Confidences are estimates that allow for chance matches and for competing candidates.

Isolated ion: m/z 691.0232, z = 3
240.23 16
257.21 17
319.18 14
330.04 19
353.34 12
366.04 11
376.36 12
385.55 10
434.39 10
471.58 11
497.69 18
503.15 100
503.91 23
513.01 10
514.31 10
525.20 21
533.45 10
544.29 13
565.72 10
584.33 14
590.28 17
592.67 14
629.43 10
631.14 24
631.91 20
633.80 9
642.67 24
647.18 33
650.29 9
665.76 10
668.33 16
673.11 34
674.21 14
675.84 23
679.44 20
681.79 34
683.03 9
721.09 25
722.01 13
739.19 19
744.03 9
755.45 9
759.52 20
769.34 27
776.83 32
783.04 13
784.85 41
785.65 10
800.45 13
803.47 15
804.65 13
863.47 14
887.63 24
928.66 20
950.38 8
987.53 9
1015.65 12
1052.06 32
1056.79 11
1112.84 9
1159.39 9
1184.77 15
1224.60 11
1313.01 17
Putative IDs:
* (tmt)-VSQQQQQQQQQPSGSR (99%)
PTMs: a TMT 6/10/11-plex tag on the N-terminus | Monoisotopic mass: 2070.0405 Da | Error: +3.5 ppm | Backbone bonds with an ion: 9 of 15 | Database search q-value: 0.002 | From protein: Partner of Y14 and mago (Pym, P82804) | Protein positions: 112-127
Peak identities: y3 319.18; y5 503.15; b3 544.29; b10++ 721.09; y7 759.52; b11++ 784.85; b5 800.45; y8 887.63; b6 928.66; y9 1015.65; b7 1056.79; b8 1184.77; b9 1313.01

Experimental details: Taxon: Drosophila melanogaster. Conditions of this sample: material: mature oocytes and activated unfertilized eggs (mixed in TMT set); extract: global proteome (high-pH reversed-phase fractions combined); mixed conditions: control and calcineurin-perturbed germline, oocyte and activated egg. enzyme=trypsin. Instrument | Orbitrap Fusion. Fragment m/z values are accurate only to about 0.5.